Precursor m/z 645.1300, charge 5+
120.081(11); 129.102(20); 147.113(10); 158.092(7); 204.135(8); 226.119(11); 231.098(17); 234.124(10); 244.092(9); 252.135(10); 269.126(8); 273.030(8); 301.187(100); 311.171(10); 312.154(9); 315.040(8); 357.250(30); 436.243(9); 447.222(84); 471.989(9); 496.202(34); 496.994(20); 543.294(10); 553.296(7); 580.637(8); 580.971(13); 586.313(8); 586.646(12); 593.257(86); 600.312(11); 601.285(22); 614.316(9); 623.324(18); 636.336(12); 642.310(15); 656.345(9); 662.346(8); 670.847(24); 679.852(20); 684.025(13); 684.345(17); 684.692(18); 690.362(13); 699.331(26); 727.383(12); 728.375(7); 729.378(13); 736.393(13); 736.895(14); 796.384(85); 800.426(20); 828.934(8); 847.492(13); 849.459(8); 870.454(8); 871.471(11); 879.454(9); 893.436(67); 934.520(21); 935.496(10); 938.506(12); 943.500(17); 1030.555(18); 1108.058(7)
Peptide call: DKDEIKPQGFISLQGTQVTELPPGPEDPGK isolated at M+1
Estimated confidence: 0.60
Alternative assignments: DKDEIKPQGFISLQGTQ(+0.98)VTELPPGPEDPGK 0.25
A deamidated peptide is hard to tell from a heavier isotope of the unmodified one.
Protein: Rho GTPase-activating protein 22 (ARHGAP22, Q7Z5H3)
Residues: 71-100
Protein's organism: Homo sapiens
Precursor neutral mass: 3220.614 Da (M+1 peak)
Fragment ions for the first candidate: [(301.187, "y3"), (593.257, "PPGPED internal"), (796.384, "y8"), (447.222, "y9(2+)"), (893.436, "y9"), (496.202, "PGPED internal"), (699.331, "y7"), (670.847, "b12-H2O(2+)"), (601.285, "b5"), (129.102, "y1-H2O"), (800.426, "b14(2+)"), (679.852, "b12(2+)"), (231.098, "TE internal"), (642.310, "y6"), (736.895, "b13(2+) M+1"), (736.393, "b13(2+)"), (729.378, "b6"), (727.383, "b13-H2O(2+)"), (636.336, "b11(2+)"), (586.646, "b16(3+)"), (226.119, "b2-H2O"), (120.081, "Imm-F"), (147.113, "y1"), (252.135, "PPG internal"), (543.294, "PQGFI internal"), (879.454, "b16(2+)"), (828.934, "b15(2+)"), (870.454, "b16-H2O(2+)"), (204.135, "y2"), (662.346, "b18(3+)"), (1108.058, "b20(2+)")]

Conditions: The material is from Homo sapiens. Proteolysis was carried out with trypsin. Spectra were acquired by HCD fragmentation.